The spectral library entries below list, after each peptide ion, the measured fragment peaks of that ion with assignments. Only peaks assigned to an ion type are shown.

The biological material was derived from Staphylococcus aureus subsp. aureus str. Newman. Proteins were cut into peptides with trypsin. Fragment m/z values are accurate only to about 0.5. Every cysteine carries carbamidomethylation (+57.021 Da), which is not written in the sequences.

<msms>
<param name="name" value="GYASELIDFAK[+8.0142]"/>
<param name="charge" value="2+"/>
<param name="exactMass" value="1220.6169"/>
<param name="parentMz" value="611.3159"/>
<moz>193.09 221.08 226.26 361.32 373.27 379.11 488.33 490.33 501.27 508.25 593.33 601.55 602.37 621.47 714.54 716.44 734.40 843.53 849.36 912.65 930.60 931.61 978.39 996.60 1001.67 1049.68 1067.59</moz>
<h>232 225 46 32 172 90 784 148 190 150 230 838 977 97 754 177 582 523 230 38 948 37 33 107 999 62 162</h>
<label>"a2+" "b2+" "y2+" "b4-H2O+" "y3+" "b4+" "y4+" "b5-H2O+" "y9++" "b5+" "a6+" "y5+" "prec-H2O++" "b6+" "y6+" "b7-H2O+" "b7+" "y7+" "b8+" "y8-H2O+" "y8+" "y8+ iso1" "b9-H2O+" "b9+" "y9+" "b10-H2O+" "b10+"</label>
</msms>
Reliability: 0.99

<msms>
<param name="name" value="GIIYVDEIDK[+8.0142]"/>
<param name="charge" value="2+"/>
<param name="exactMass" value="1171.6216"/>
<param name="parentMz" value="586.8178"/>
<moz>270.04 284.18 383.24 419.26 445.30 447.27 501.68 546.32 577.97 627.28 661.37 726.40 772.49 790.43 889.51 903.52 984.49 1002.57 1018.43</moz>
<h>20 175 21 45 28 90 834 203 72 356 34 529 22 24 999 64 10 363 58</h>
<label>"y2+" "b3+" "y3+" "a4+" "y7++" "b4+" "y8++" "b5+" "prec-H2O++" "y5+" "b6+" "y6+" "b7-H2O+" "b7+" "y7+" "b8+" "y8-H2O+" "y8+" "b9+"</label>
</msms>
Reliability: 0.99